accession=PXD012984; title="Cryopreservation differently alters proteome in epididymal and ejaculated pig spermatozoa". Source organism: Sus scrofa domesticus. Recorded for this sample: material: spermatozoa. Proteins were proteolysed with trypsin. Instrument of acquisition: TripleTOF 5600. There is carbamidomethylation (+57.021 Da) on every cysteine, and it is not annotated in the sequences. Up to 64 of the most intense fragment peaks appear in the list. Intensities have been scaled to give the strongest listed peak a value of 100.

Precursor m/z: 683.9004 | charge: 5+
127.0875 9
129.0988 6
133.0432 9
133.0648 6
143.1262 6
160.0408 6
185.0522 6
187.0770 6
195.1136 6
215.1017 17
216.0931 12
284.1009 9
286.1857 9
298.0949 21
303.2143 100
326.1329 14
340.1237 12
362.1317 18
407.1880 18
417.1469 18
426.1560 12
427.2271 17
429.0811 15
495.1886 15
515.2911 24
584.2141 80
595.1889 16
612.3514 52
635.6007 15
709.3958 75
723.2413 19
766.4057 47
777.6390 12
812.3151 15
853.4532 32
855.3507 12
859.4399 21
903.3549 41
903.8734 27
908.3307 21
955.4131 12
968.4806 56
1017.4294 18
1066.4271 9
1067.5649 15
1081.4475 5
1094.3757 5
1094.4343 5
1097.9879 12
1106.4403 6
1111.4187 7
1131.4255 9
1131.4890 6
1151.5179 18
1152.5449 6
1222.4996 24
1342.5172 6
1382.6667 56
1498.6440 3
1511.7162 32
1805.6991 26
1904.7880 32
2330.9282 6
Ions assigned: 303.2143 = y2, 515.2911 = y4, 612.3514 = y5, 709.3958 = y6, 766.4057 = y7, 853.4532 = y8, 427.2271 = y8++, 968.4806 = y9, 1067.5649 = y10, 1382.6667 = y15, 1511.7162 = y16, 298.0949 = b2, 595.1889 = b4, 723.2413 = b5, 362.1317 = b5++, 426.1560 = b6++, 908.3307 = b7, 1222.4996 = b9, 1805.6991 = b14, 903.3549 = b14++, 1904.7880 = b15, 635.6007 = b15+++, 1017.4294 = b16++, 286.1857 = y2-NH3, 1152.5449 = y23-H2O++, 417.1469 = b3-H2O, 1094.4343 = b19-NH3++, 2330.9282 = b21-H2O, 195.1136 = int(PP), 215.1017 = int(DV), 584.2141 = int(PPNCD), 133.0432 = imm C(cam)
Candidate: HCHCQQGWKPPNCDVEGGGGSVDSGPPPDKR
Probability correct: 99%
Modifications: only the fixed ones | Calculated monoisotopic mass: 3414.4677 Da | Precursor error: -0.6 ppm | Explained intensity: 74% | Bond coverage: 17 of 30 | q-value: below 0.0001 | Neutral mass: 3414.466 Da